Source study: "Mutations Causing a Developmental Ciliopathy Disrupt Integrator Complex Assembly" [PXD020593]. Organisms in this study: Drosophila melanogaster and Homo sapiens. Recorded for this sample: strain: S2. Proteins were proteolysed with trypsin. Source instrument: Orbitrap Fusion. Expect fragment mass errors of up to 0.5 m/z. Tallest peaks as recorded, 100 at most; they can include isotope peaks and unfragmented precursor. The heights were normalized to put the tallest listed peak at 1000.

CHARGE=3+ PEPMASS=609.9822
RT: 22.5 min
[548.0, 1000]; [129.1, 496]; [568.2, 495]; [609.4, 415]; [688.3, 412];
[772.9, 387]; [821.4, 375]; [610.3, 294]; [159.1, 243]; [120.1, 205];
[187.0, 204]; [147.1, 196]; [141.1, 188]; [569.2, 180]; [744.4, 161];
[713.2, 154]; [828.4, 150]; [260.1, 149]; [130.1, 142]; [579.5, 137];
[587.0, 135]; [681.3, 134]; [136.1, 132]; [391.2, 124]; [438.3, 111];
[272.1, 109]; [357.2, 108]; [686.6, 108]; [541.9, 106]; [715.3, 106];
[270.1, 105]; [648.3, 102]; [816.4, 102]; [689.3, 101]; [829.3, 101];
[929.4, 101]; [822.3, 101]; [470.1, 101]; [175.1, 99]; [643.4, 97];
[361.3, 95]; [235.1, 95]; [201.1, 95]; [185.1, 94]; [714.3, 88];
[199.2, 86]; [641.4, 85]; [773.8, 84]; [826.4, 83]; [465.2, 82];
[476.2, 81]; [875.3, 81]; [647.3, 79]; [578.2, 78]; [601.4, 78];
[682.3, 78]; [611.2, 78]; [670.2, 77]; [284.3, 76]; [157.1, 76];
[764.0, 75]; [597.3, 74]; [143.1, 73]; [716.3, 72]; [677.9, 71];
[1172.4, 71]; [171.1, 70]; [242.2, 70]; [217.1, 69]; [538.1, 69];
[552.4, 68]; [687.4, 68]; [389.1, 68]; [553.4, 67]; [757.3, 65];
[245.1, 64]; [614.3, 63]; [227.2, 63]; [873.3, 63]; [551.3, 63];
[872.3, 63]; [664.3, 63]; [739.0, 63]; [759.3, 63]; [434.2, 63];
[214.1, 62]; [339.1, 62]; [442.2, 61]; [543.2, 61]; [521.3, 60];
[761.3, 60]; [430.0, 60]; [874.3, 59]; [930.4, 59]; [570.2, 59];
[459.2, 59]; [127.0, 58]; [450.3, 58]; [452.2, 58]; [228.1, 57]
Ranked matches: {"GEPGDSLSGVLKPDDTLK": "almost certain"}
PTMs: none; Elemental formula: C78H130N20O30; Monoisotopic mass: 1826.9262 Da; Precursor mass error: -0.8 ppm; Explained intensity: 40%; Observed mass: 1826.925 Da; Order not shown by the fragments: G1-E2, D5-S6, S8-V10, P13-D14
What each peak is:
y16^3 548.0
y1-H2O 129.1
y6 688.3
y15^2 772.9
y16^2 821.4
a2 159.1
b2 187.0
y1 147.1
y14^2 744.4
y2 260.1
y11^2 587.0
a8 715.3
y7 816.4
y6 13C 689.3
y8 929.4
y12^2 643.4
y3 361.3
y8^2 465.2
y4 476.2
y6-H2O 670.2
b3 284.3
y2-H2O 242.2
y8 13C 930.4
y4-NH3 459.2
b10^2 450.3